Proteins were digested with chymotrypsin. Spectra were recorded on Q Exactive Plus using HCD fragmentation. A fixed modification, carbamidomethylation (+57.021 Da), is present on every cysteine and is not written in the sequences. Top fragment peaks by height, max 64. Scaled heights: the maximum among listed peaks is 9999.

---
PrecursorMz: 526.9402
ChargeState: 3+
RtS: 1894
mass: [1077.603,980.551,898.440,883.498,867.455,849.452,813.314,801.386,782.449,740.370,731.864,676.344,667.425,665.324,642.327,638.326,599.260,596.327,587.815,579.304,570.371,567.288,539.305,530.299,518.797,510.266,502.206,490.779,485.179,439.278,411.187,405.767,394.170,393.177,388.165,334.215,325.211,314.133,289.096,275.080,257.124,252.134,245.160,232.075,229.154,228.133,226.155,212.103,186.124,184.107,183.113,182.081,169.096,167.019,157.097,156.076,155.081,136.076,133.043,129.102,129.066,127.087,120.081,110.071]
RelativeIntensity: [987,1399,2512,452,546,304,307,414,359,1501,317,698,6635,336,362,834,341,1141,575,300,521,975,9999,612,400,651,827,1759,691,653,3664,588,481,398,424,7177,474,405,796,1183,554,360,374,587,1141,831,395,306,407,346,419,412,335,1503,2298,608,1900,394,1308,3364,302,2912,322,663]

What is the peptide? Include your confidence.
1. VGACNPPTDPGRKPL | confident, 99%

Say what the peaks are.
127.087 → internal PG-CO
129.066 → internal GA
129.102 → a2
133.043 → imm C(cam)
155.081 → internal PG
157.097 → b2
184.107 → internal NP-CO
212.103 → internal NP
226.155 → internal KP
228.133 → b3
229.154 → y2
232.075 → internal AC
275.080 → internal CN
289.096 → internal GAC
314.133 → internal PTD
334.215 → y6++
388.165 → b4
411.187 → internal PPTD
439.278 → internal PGRK
485.179 → b5-NH3
490.779 → y9++
502.206 → b5
530.299 → y10-H2O++
539.305 → y10++
570.371 → y5
587.815 → y11-NH3++
596.327 → y11++
599.260 → b6
667.425 → y6
676.344 → y12++
731.864 → y14-NH3++
740.370 → y14++
782.449 → y7
883.498 → y8
980.551 → y9
1077.603 → y10